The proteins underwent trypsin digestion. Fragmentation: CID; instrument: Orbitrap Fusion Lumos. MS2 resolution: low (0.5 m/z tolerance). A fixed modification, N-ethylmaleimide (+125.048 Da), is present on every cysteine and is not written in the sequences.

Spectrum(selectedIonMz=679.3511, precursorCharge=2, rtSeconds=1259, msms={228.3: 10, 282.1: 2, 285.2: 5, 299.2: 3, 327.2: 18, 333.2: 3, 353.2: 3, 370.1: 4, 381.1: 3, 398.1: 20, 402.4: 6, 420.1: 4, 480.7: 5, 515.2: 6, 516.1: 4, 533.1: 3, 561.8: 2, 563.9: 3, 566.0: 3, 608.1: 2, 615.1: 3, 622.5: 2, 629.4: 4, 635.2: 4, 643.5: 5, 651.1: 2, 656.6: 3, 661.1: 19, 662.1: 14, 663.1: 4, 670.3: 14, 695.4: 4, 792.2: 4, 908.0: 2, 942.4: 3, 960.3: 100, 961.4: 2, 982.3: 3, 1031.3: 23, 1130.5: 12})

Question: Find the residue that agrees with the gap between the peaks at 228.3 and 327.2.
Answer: The step is 98.9; valine (V) has residue mass 99.1 and matches it.

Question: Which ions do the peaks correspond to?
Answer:
y9	960.3
y10	1031.3
b4	398.1
b3	327.2
precursor-H2O++	670.3
y11	1130.5
b2	228.3
y9++	480.7
a4	370.1
b7	695.4
y7	792.2
a3	299.2
y9-H2O	942.4
b4-NH3	381.1
y9 iso1	961.4

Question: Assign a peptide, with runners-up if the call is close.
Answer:
* INVAPAESTDNVK, 0.99

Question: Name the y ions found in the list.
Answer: y7, y9, y10 and y11.

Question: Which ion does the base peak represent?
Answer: The ion at m/z 960.3 is y9, corresponding to the last 9 residues (PAESTDNVK), charge 1+.